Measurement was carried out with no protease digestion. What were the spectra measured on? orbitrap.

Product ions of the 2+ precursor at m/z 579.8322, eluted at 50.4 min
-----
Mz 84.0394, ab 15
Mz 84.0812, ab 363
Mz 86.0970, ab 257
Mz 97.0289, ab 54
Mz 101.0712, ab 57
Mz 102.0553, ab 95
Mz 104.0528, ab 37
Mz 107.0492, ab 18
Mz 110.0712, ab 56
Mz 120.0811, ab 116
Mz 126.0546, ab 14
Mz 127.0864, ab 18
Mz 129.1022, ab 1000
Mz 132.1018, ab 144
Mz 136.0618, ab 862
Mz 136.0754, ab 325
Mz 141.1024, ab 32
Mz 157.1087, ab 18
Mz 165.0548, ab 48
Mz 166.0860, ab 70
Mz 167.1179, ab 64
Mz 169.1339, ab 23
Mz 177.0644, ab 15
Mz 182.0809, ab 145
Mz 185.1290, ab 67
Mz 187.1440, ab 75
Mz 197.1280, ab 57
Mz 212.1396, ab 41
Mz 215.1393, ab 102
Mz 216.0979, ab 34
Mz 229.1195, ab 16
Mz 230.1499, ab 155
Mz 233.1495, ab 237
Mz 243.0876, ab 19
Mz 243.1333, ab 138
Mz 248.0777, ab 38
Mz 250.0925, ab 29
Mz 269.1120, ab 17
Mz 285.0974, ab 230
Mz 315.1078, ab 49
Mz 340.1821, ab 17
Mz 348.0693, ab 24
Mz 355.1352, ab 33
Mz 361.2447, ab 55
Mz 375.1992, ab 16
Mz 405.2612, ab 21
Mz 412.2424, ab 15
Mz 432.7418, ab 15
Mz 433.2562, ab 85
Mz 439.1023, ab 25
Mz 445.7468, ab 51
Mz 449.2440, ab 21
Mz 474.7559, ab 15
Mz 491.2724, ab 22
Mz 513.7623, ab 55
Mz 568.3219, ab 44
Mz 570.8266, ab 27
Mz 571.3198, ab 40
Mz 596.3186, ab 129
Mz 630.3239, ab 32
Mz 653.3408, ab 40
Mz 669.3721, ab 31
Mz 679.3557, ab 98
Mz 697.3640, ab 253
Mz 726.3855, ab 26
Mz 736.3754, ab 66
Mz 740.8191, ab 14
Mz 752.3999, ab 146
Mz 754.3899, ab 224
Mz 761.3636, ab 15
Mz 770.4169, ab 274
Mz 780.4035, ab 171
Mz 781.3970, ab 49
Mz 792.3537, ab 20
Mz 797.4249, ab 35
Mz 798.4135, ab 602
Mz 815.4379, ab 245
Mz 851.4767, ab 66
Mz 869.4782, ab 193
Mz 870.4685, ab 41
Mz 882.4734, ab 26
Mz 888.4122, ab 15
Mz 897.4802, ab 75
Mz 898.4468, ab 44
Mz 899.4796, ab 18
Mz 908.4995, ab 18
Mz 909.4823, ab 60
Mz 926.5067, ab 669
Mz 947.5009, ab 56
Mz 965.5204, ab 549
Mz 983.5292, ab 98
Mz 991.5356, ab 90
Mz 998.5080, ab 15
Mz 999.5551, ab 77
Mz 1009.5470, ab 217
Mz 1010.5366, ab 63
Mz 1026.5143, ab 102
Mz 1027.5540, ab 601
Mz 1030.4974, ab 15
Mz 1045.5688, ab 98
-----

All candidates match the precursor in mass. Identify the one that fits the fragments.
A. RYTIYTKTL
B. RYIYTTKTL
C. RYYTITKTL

B, that is, RYIYTTKTL. Matches (b and y ions) = 7 for A, 9 for B and 7 for C.

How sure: 99%
Fragment ions:
926.5067  b7
798.4135  b6
1027.5540  b8
84.0812  immonium K-NH3
136.0754  immonium Y
770.4169  a6
86.0970  immonium L/I
697.3640  b5
233.1495  y2
1009.5470  b8-H2O
780.4035  b6-H2O
132.1018  y1
596.3186  b4
215.1393  y2-H2O
679.3557  b5-H2O
433.2562  b3
999.5551  a8
1010.5366  b8-NH3
909.4823  b7-NH3
361.2447  y3
568.3219  a4
571.3198  parent-NH3++
669.3721  a5
570.8266  parent-H2O++
405.2612  a3
908.4995  b7-H2O
340.1821  b5-H2O++